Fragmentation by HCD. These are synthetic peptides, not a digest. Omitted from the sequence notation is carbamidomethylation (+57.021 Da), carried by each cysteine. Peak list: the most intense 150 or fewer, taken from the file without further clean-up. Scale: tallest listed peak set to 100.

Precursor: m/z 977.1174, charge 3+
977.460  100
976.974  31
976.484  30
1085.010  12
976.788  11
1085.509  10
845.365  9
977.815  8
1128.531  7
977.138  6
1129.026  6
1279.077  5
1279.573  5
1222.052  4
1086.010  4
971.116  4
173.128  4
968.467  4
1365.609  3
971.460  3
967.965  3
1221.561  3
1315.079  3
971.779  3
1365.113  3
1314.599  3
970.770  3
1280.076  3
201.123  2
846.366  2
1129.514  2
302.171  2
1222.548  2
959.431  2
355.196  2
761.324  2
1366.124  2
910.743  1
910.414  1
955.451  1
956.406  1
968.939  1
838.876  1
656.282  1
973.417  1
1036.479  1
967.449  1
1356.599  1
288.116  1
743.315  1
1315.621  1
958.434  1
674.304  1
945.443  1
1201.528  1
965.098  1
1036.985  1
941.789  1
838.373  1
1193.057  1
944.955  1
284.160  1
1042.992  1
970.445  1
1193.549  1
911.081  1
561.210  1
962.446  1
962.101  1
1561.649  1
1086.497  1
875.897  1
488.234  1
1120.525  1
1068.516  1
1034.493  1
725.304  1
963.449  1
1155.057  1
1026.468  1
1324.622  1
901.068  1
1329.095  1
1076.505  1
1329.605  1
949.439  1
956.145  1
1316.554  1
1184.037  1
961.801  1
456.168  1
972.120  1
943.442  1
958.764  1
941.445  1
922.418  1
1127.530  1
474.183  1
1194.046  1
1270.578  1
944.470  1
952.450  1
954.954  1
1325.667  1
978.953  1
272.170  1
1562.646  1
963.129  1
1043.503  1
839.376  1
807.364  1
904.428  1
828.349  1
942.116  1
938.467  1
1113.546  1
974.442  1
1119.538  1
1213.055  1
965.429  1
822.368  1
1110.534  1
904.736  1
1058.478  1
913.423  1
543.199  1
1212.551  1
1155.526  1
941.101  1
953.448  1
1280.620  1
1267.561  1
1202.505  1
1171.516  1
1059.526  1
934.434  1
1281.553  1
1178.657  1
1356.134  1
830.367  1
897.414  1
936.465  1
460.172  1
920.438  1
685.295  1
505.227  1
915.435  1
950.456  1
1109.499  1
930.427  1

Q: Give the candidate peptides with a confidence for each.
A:
  SITADGESPPATKINMDDLQPNENEDK	99%

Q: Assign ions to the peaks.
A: a2 (173.128); b2 (201.123); b3-H2O (284.160); b3 (302.171); b4-H2O (355.196); b5 (488.234); y4 (505.227); b7-H2O (656.282); b7 (674.304); b8-H2O (743.315); b8 (761.324); y7-NH3 (828.349); y7 (845.365); y7 isotope (846.366); y25+++ (910.414); y25+++ isotope (910.743); y25+++ 2nd isotope (911.081); b18-H2O++ (913.423); b18++ (922.418); y16-H2O++ (943.442); y16++ (952.450); b10 (955.451); y8-NH3 (956.406); b19-NH3++ (970.445); y8 (973.417); b19++ (978.953); b11 (1026.468); b20-NH3++ (1034.493); y18++ (1036.479); y18++ isotope (1036.985); b20++ (1042.992); b20++ isotope (1043.503); y9-H2O (1068.516); y19-NH3++ (1076.505); y19++ (1085.010); y19++ isotope (1085.509); y19++ 2nd isotope (1086.010); y9 (1086.497); b12-H2O (1109.499); y20-H2O++ (1119.538); b12 (1127.530); y20++ (1128.531); y20++ isotope (1129.026); y21-H2O++ (1184.037); y21++ (1193.057); y21++ isotope (1193.549); y21++ 2nd isotope (1194.046); y10 (1201.528); y22-H2O++ (1212.551); y22-H2O++ isotope (1213.055); y22++ (1221.561); y22++ isotope (1222.052); y22++ 2nd isotope (1222.548); y23-NH3++ (1270.578); y23++ (1279.077); y23++ isotope (1279.573); y23++ 2nd isotope (1280.076); y24++ (1314.599); y11 (1316.554); y25-H2O++ (1356.134); y25-NH3++ (1356.599); y25++ (1365.113); y25++ isotope (1365.609); y13 (1561.649); y13 isotope (1562.646)